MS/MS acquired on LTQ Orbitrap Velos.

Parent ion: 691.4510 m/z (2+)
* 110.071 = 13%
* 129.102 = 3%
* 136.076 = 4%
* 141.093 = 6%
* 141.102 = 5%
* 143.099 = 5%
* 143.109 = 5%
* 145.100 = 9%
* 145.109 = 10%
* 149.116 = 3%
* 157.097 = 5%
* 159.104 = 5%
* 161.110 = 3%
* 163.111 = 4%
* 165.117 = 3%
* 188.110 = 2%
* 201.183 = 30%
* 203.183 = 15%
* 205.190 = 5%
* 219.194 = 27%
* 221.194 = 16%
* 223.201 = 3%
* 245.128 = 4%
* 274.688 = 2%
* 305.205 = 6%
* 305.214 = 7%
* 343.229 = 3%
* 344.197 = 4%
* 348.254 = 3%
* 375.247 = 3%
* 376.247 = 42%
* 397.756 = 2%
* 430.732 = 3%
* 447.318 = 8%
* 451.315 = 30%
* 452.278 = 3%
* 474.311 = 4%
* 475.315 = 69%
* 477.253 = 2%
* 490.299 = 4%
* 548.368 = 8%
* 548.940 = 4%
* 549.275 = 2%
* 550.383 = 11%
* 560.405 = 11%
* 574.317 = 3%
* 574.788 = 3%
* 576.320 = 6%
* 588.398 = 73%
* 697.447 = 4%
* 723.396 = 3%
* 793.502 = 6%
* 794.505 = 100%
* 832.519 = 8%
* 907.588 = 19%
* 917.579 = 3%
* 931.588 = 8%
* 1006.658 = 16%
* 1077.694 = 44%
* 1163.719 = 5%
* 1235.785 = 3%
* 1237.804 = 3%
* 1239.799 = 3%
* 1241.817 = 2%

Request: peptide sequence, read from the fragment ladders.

Precursor m/z 691.4510, charge 2+, neutral mass 1380.887 Da.

y ions read from the C-terminal end; the starting point is water plus a proton (19.018):
y1 451.315: +432.297 = K(+304.21)
y2 550.383: +99.068 = V
y3 697.447: +147.064 = F
y4 794.505: +97.058 = P
y5 907.588: +113.083 = L/I
y6 1006.658: +99.070 = V
Going from the last y ion to the whole peptide (MH+): 375.24 = A with the terminal +304.21

b ions: N-terminus first, starting mass one proton (1.007):
b1 376.247: +375.240 = A with the terminal +304.21
b2 475.315: +99.068 = V
b3 588.398: +113.083 = L/I
b5 832.519: +244.121 = tentatively F + P, or L/I + M, order unknown
b6 931.588: +99.069 = V
Delta mass, final b ion to full peptide (MH+ minus water): 432.30 = K(+304.21)

Match = [iTRAQ8plex]-AVIPFVK[iTRAQ8plex], mass (calc.) = 1380.895 Da. Telling L from I takes more than these masses.

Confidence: near certain, 99%
Marked peaks:
| m/z | ion |
|---|---|
| 245.128 | int PF |
| 305.214 | tag ion |
| 344.197 | int PFV |
| 348.254 | a1 |
| 376.247 | b1 |
| 397.756 | y4++ |
| 447.318 | a2 |
| 451.315 | y1 |
| 475.315 | b2 |
| 550.383 | y2 |
| 560.405 | a3 |
| 588.398 | b3 |
| 697.447 | y3 |
| 794.505 | y4 |
| 832.519 | b5 |
| 907.588 | y5 |
| 931.588 | b6 |
| 1006.658 | y6 |